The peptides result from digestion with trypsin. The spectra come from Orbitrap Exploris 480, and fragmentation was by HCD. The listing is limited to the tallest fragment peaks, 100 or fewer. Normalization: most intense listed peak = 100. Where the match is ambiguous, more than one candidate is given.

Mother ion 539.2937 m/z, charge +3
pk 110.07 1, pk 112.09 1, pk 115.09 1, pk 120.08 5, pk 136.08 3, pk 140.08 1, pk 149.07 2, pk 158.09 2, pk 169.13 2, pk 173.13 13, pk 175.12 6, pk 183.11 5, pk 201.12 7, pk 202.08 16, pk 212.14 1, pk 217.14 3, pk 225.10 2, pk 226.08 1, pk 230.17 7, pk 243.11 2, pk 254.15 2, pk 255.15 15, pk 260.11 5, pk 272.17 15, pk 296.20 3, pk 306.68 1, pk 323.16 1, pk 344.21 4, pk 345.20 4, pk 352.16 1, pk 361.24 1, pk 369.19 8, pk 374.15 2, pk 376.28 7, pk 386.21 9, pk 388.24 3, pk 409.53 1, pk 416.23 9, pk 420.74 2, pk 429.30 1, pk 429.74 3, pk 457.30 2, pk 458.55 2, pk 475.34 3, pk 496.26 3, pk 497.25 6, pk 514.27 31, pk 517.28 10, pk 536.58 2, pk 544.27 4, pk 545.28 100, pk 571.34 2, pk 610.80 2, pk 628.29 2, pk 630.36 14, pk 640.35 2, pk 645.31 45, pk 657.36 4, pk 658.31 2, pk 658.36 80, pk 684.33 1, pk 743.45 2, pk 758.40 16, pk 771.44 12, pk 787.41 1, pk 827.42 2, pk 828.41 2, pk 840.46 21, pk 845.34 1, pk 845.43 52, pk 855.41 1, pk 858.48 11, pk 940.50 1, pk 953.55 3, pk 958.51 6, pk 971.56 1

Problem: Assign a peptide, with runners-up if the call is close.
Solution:
1) (tmt)-DAEIISLMQNPR | 99%

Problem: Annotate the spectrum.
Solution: imm R-NH3 (112.09), y1-NH3 (158.09), IS-CO internal (173.13), y1 (175.12), IS-H2O internal (183.11), IS internal (201.12), whole tag (230.17), QN internal (243.11), y2-NH3 (255.15), MQ internal (260.11), y2 (272.17), y5++ (323.16), b1 (345.20), y3-NH3 (369.19), MQN internal (374.15), y3 (386.21), a2 (388.24), b2 (416.23), y4-H2O (496.26), y4-NH3 (497.25), y4 (514.27), a3 (517.28), b3 (545.28), y5-NH3 (628.29), a4 (630.36), b4-H2O (640.35), y5 (645.31), b4 (658.36), a5 (743.45), y6 (758.40), b5 (771.44), y7-H2O (827.42), y7-NH3 (828.41), b6-H2O (840.46), y7 (845.43), b6 (858.48), y8-H2O (940.50), b7-H2O (953.55), y8 (958.51), b7 (971.56)

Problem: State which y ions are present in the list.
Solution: y1, y2, y3, y4, y5, y6, y7 and y8.